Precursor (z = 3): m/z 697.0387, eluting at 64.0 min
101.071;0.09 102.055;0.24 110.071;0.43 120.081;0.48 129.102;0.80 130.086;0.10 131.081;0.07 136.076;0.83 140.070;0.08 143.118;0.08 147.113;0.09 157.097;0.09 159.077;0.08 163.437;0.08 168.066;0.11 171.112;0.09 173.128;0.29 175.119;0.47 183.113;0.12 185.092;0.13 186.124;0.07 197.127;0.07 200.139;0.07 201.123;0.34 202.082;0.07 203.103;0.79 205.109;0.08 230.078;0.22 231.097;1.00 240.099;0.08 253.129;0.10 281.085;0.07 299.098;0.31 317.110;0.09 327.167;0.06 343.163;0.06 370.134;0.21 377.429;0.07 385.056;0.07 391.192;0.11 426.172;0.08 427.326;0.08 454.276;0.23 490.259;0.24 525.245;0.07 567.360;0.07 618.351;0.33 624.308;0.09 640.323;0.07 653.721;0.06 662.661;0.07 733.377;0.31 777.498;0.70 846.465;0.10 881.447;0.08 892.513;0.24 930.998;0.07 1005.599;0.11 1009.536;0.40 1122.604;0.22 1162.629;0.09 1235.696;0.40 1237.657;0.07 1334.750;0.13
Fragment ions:
102.06: immonium E
110.07: immonium H
136.08: immonium Y
173.13: internal-VT-CO
175.12: y1
183.11: internal-VT-H2O
201.12: internal-VT
202.08: internal-SN
203.10: a2
231.10: b2
391.19: y3
426.17: internal-SSNH
490.26: y4
618.35: y5
733.38: y6
846.47: y7
1009.54: y8
1122.60: y9
1235.70: y10
1334.75: y11
Putative peptide: TEVSSNHVLIYLDKVTDR (99%)
Modifications: none | Formula: C91H149N25O31 | Matched intensity: 53% | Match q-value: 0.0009 | From protein: Alpha-2-macroglobulin (A2M, A0A8D1JCS4) | Position in protein: 1460-1477 | Taxon: Sus scrofa | Precursor neutral mass: 2088.094 Da | Stretches of unproven order: T1-E2, V3-H7, T16-D17

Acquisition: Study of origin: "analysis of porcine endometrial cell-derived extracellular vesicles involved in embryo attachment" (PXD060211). Biological source: Sus scrofa domesticus. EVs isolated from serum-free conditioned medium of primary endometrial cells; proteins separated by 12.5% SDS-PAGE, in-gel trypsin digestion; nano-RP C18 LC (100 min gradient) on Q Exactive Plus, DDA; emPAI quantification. Recorded for this sample: strain: primary endometrial cells; material: extracellular vesicles from cell culture medium; medium: DMEM without fetal bovine serum. Enzymatic digestion was performed using trypsin.